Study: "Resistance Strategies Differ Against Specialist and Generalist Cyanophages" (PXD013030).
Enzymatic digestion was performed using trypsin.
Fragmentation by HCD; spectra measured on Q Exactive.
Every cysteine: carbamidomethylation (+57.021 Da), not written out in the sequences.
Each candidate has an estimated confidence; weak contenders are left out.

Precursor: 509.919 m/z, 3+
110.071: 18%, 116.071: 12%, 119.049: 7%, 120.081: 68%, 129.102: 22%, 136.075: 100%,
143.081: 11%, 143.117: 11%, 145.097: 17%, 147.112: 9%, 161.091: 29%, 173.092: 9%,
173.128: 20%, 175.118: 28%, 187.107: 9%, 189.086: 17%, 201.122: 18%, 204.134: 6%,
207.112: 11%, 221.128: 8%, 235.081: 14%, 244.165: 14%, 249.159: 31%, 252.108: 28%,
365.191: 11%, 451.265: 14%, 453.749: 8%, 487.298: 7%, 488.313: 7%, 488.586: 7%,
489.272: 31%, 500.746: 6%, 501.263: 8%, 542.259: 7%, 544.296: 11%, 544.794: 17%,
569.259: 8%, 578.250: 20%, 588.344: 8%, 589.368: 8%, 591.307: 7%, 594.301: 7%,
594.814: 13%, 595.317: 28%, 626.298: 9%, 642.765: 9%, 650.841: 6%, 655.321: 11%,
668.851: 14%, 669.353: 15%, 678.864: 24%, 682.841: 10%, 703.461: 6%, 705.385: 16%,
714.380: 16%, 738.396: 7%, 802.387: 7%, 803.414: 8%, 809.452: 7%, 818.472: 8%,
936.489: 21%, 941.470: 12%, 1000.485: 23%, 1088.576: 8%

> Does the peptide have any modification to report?
Yes, this peptide carries oxidation on M9.

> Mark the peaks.
mz,ion
175.118,y1
451.265,y3
655.321,y5
802.387,y6
1000.485,y8
500.746,y8^2
626.298,y10^2
682.841,y11^2
738.396,y6-CH4SO
936.489,y8-CH4SO
594.301,y10-CH4SO^2
650.841,y11-CH4SO^2
249.159,a2
488.586,parent-CH4SO^3
365.191,internal LNH
110.071,immonium H
120.081,immonium F
136.075,immonium Y

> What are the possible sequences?
YLNHPTFGM[Oxidation]LYR
P(correct): 99%

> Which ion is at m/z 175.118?
It is y1 at m/z 175.118: the last residue (R), charge 1+.

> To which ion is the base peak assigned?
You are looking at immonium Y at m/z 136.075, which corresponds to the immonium ion of tyrosine.

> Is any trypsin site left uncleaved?
None were missed.

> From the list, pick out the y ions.
y1, y3, y5, y6, y8, y10 and y11.